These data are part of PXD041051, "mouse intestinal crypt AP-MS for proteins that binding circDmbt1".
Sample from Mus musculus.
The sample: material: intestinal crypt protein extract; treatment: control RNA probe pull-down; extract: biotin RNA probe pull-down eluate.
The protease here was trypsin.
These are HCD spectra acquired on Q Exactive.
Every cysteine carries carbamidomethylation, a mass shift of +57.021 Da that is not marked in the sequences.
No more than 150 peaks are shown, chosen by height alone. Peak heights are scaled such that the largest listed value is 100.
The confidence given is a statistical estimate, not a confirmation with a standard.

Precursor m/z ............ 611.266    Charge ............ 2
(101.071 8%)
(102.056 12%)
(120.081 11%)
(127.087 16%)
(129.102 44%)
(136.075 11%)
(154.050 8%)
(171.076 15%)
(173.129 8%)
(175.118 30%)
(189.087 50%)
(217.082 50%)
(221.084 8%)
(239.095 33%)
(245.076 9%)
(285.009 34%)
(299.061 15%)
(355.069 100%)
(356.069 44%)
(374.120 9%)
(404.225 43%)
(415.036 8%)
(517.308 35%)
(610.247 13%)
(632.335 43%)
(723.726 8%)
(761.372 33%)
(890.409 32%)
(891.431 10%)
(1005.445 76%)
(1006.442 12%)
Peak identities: 175.118 y1, 404.225 y4, 517.308 y5, 632.335 y6, 761.372 y7, 1005.445 y9, 217.082 b2, 189.087 a2, 245.076 int ED, 374.120 int EDE, 102.056 Imm-E, 1006.442 y9 M+1
Peptide call: SEDEEDLGTAR - 0.99
Modifications: none | Formula: C47H76N14O24 | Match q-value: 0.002 | Protein match: Tudor domain-containing protein 3 (Tdrd3, Q91W18) | Measured neutral mass: 1220.517 Da